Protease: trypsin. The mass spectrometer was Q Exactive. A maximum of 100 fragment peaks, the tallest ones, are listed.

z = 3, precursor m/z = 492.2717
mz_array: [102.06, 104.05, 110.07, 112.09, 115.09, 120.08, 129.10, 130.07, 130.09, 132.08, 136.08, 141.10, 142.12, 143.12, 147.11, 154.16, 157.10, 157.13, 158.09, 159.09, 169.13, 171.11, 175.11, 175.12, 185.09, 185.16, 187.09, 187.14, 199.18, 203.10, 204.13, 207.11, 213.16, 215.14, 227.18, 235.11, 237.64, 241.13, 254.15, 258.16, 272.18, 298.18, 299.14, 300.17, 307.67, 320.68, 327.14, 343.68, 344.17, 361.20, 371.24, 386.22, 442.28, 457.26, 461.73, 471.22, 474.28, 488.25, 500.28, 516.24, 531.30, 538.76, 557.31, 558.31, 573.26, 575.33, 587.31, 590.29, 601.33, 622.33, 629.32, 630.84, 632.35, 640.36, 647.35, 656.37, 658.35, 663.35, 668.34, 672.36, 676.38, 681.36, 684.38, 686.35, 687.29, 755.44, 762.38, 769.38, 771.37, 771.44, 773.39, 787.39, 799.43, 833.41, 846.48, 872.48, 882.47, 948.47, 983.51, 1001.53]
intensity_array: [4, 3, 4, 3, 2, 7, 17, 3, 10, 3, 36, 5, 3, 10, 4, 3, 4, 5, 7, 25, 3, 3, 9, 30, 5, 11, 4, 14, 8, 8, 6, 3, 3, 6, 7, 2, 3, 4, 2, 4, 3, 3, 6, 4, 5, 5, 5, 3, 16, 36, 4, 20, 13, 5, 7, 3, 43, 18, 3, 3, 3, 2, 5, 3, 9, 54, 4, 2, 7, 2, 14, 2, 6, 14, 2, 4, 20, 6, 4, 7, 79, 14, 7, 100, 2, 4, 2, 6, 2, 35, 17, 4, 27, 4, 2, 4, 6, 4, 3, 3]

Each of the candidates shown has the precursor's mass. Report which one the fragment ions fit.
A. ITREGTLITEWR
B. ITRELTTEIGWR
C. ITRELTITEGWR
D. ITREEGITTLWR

The answer is D.

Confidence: 99%
Fragment ions:
- 175.12: y1
- 361.20: y2
- 474.28: y3
- 237.64: y3++
- 575.33: y4
- 676.38: y5
- 846.48: y7
- 630.84: y10++
- 681.36: y11++
- 215.14: b2
- 371.24: b3
- 500.28: b4
- 629.32: b5
- 686.35: b6
- 343.68: b6++
- 799.43: b7
- 1001.53: b9
- 158.09: y1-NH3
- 344.17: y2-NH3
- 457.26: y3-NH3
- 558.31: y4-NH3
- 672.36: y11-H2O++
- 668.34: b6-H2O
- 882.47: b8-H2O
- 983.51: b9-H2O
- 187.14: a2
- 601.33: a5
- 658.35: a6
- 771.44: a7
- 143.12: int(GI-CO)
- 171.11: int(GI)
- 175.11: int(TT-CO)
- 185.09: int(TT-H2O)
- 203.10: int(TT)
- 272.18: int(LW-CO)
- 300.17: int(LW)
- 516.24: int(TREE)
- 102.06: imm(E)
- 112.09: imm(R-NH3)
- 159.09: imm(W)